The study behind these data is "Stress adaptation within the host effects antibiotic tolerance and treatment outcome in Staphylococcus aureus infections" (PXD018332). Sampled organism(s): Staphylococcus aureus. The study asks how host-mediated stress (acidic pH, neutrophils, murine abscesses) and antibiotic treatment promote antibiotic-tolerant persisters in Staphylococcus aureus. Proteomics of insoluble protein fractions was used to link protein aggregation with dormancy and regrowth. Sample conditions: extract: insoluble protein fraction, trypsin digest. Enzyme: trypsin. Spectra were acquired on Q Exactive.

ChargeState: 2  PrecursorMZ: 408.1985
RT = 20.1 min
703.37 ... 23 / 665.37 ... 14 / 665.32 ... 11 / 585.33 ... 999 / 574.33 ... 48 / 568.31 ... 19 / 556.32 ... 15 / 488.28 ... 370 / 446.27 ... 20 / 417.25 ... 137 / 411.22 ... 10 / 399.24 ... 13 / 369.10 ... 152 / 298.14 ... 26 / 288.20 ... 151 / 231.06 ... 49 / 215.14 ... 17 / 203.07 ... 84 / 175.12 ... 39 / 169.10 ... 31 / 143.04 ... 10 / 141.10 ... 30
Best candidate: DDPAELR
Confidence in the match: 99%
Modified residues: none | Error: +0.4 ppm | Explained intensity: 86% | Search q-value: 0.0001 | Observed mass: 814.382 Da
Fragment assignments:
703.37 ... 23 [n/a] / 665.37 ... 14 [n/a] / 665.32 ... 11 [n/a] / 585.33 ... 999 [y5] / 574.33 ... 48 [n/a] / 568.31 ... 19 [y5-NH3] / 556.32 ... 15 [n/a] / 488.28 ... 370 [y4] / 446.27 ... 20 [n/a] / 417.25 ... 137 [y3] / 411.22 ... 10 [internal-PAEL] / 399.24 ... 13 [y3-H2O] / 369.10 ... 152 [n/a] / 298.14 ... 26 [internal-PAE] / 288.20 ... 151 [y2] / 231.06 ... 49 [b2] / 215.14 ... 17 [n/a] / 203.07 ... 84 [a2] / 175.12 ... 39 [y1] / 169.10 ... 31 [internal-PA] / 143.04 ... 10 [n/a] / 141.10 ... 30 [internal-PA-CO]